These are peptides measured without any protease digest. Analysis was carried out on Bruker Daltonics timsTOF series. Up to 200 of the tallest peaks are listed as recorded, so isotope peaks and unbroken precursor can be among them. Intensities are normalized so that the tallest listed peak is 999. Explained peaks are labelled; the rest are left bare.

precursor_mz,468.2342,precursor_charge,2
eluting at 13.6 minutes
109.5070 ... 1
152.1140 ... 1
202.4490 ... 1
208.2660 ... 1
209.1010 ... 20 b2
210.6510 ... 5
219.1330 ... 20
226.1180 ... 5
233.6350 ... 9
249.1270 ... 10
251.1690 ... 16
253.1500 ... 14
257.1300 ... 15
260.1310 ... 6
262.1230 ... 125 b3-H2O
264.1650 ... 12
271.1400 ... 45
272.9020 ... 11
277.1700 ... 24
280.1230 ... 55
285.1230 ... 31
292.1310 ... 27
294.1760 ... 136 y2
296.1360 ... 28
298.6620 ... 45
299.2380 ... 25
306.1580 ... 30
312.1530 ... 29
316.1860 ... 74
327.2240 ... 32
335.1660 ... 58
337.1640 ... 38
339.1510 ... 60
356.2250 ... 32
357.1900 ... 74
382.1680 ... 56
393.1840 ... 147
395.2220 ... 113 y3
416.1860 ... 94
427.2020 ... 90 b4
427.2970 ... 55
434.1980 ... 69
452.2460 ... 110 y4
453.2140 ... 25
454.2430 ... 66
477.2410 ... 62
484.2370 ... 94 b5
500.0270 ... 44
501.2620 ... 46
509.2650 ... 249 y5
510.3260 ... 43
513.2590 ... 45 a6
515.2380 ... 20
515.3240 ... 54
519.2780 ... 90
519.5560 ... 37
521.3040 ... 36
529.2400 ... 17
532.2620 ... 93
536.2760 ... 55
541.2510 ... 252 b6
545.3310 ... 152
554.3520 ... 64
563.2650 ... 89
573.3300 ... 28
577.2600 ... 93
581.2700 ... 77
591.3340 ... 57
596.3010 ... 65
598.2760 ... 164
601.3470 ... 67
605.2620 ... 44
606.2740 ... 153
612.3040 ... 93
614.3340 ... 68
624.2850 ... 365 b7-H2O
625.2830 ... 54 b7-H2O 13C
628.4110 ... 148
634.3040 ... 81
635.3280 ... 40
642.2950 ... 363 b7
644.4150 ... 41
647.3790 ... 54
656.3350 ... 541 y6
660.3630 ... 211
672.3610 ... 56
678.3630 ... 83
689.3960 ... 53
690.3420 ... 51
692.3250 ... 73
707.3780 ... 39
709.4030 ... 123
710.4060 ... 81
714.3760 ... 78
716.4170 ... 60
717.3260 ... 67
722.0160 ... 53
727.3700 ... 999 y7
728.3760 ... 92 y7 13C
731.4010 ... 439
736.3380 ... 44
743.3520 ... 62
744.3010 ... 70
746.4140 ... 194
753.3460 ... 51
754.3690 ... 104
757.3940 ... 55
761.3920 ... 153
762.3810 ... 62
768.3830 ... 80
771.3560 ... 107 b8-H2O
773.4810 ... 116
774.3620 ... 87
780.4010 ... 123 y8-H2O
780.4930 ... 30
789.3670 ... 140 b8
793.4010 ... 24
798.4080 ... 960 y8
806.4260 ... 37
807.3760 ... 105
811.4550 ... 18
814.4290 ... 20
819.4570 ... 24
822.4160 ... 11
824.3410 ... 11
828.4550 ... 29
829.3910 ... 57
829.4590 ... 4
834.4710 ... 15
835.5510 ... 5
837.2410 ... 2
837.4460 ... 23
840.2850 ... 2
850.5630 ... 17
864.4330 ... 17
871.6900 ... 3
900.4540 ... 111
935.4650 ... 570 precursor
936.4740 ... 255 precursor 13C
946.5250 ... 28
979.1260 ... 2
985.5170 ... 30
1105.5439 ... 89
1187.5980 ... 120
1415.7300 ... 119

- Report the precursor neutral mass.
  Mass (neutral) 934.454 Da, computed as (m/z − 1.00728) × 2.

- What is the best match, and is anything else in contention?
    HAAFGGTFK (secure)

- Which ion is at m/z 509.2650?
  What appears at m/z 509.2650 is y5, namely the last 5 residues (GGTFK), charge 1+.